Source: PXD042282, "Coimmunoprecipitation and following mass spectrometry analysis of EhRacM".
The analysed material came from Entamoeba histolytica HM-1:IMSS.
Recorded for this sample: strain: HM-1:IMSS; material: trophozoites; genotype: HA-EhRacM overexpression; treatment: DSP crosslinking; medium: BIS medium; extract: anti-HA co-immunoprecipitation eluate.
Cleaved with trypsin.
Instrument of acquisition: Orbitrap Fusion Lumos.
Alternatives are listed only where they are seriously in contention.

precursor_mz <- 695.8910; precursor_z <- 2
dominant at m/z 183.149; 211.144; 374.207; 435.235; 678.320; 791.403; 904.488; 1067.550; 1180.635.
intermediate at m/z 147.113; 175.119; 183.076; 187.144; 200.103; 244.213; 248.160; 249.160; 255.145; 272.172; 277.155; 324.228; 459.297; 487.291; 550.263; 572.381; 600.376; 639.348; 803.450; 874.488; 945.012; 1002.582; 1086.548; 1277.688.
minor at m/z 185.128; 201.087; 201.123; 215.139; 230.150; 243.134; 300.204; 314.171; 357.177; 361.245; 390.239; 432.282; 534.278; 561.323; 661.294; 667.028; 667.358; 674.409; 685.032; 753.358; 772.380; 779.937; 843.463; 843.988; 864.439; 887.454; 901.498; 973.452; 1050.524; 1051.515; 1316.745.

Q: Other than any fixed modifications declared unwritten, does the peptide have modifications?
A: No modifications to list.

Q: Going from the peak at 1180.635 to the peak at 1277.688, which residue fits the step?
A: Gap: 97.053 | Match: proline (P) | Residue mass: 97.053

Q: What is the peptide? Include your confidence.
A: IPLYLLQDYPR
P(correct): 0.99

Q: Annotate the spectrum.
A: y8 (1067.550); b2 (211.144); a2 (183.149); y7 (904.488); y6 (791.403); y9 (1180.635); int PLY (374.207); y3 (435.235); y5 (678.320); y10 (1277.688); b4 (487.291); y10^2 (639.348); a4 (459.297); y2 (272.172); y4 (550.263); int LY (277.155); b3 (324.228); y1 (175.119); b5 (600.376); int LY-28 (249.160); y2-17 (255.145); a5 (572.381); int LYL (390.239); y5-17 (661.294); y7-17 (887.454); y8^2 (534.278); y8-17 (1050.524); int LQD (357.177)

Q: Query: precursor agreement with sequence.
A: From the calculated m/z, 695.8901, an error of +1.3 ppm follows.